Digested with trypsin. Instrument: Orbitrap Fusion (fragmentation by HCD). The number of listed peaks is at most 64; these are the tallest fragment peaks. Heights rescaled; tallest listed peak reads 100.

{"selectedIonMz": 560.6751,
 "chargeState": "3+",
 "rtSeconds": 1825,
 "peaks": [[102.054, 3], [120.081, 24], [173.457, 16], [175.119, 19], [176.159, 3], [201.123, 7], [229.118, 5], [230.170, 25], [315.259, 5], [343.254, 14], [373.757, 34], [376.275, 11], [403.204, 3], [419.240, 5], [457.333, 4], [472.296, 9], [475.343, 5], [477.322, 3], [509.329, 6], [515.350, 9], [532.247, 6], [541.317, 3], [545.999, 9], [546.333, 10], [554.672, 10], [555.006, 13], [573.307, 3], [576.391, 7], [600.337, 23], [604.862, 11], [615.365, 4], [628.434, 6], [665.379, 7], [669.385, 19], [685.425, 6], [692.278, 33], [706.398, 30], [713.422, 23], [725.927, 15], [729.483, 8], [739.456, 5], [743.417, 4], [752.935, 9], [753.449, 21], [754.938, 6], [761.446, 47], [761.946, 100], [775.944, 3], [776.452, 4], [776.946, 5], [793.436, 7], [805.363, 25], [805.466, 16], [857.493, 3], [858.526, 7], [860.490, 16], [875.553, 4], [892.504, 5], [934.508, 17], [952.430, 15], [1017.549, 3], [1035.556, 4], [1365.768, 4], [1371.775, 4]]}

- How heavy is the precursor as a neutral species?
  1679.003 Da, found by subtracting 1.00728 from the m/z and multiplying the difference by 3.

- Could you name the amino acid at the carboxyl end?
  Residue: arginine (R).

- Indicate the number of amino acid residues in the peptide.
  Number of residues: 10.

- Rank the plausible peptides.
  (tmt)-IESFVETLK(tmt)R
Posterior probability: 0.99

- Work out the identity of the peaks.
  imm. E 102.054, imm. F 120.081, y1 175.119, whole tag 230.170, a1 315.259, b1 343.254, y4(2+) 373.757, b2 472.296, y2-NH3 515.350, b3-H2O 541.317, precursor-H2O(3+) 554.672, precursor-H2O(3+) M+1 555.006, y8(2+) 604.862, y3-NH3 628.434, y9(2+) 669.385, b4 706.398, y4-NH3 729.483, b9(2+) 753.449, b5 805.466, y5-NH3 858.526, y5 875.553, b6 934.508, b7-H2O 1017.549, b7 1035.556